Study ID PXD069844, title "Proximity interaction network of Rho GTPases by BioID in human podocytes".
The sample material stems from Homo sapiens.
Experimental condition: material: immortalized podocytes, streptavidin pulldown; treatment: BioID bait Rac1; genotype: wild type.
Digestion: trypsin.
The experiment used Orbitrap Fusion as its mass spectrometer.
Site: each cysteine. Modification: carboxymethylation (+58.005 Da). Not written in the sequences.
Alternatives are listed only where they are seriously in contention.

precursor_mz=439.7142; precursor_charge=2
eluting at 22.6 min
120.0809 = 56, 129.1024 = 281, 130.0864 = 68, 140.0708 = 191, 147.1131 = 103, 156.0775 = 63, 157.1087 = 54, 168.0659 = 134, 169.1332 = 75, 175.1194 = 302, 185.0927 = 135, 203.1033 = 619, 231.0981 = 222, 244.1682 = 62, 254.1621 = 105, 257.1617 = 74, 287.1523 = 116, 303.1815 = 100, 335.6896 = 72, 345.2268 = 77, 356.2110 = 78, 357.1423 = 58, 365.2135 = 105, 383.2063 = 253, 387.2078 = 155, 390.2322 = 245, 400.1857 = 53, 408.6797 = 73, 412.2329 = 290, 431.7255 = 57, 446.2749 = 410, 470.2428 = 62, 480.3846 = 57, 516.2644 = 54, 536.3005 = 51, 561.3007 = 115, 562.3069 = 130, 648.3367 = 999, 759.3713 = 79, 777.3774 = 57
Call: TESDTAVR
Est. probability: 0.99
Calculated monoisotopic mass: 877.4141 Da; Explained intensity: 48%; Bond coverage: 6 of 7; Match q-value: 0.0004; Protein's organism: Homo sapiens; Precursor neutral mass: 877.414 Da
Fragment ions:
  157.11 y1-H2O
  175.12 y1
  203.10 a2
  231.10 b2
  257.16 y2-NH3
  345.23 y3
  446.27 y4
  561.30 y5
  648.34 y6
  759.37 y7-H2O
  777.38 y7